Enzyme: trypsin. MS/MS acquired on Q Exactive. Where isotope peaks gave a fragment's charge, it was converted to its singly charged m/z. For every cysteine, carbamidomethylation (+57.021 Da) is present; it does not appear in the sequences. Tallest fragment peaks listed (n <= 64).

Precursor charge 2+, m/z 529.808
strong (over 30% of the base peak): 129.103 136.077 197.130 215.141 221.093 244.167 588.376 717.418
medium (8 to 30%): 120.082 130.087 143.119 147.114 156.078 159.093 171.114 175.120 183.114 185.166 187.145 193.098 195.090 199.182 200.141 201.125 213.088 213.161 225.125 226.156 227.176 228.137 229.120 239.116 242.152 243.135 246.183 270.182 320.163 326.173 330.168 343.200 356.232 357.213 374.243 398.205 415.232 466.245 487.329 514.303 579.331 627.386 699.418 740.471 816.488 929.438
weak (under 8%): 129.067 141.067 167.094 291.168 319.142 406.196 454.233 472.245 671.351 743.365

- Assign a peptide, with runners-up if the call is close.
    ELVETLQVK 99%

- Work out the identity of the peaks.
  129.103 y1-H2O
130.087 y1-NH3
147.114 y1
215.141 a2
225.125 b2-H2O
243.135 b2
244.167 y4++
246.183 y2
330.168 int. VET
343.200 int. TLQ
356.232 y3-H2O
357.213 y3-NH3
374.243 y3
472.245 int. ETLQ
487.329 y4
588.376 y5
717.418 y6
816.488 y7

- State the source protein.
  Spermatogenesis-associated protein 2 (SPATA2, Q9UM82), residues 152 to 160.

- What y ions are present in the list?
  y1, y2, y3, y4, y5, y6 and y7.